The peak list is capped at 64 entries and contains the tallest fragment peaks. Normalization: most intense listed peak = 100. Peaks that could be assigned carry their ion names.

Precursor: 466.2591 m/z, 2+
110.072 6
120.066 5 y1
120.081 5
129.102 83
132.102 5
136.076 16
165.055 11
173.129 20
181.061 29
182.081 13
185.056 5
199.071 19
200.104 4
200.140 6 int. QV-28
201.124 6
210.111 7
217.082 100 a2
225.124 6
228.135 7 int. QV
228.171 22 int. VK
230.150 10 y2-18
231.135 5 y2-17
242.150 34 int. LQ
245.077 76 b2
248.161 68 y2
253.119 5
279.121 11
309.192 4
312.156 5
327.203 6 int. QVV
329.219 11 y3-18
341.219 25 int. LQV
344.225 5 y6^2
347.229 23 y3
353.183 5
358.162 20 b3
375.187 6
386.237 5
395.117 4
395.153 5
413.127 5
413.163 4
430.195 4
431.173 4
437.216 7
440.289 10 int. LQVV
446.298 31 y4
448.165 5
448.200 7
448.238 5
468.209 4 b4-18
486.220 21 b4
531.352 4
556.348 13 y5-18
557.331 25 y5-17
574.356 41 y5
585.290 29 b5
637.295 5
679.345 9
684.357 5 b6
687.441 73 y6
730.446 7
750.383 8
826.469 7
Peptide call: DELQVVKT, probability 99%
Modifications: none | Share of listed intensity explained: 65% | Bond coverage: 6 of 7 | Neutral mass: 930.504 Da

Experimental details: Source organism: Homo sapiens. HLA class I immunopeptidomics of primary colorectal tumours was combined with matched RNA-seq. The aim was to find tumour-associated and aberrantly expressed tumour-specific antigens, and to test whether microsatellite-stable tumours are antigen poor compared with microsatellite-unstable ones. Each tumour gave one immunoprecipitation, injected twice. The sample: material: primary tumor tissue (large intestine); clinical group: colorectal adenocarcinoma; extract: HLA class I peptides (W6/32 immunoprecipitation). These peptides were analyzed without prior protease digestion. Instrument | Orbitrap Ascend.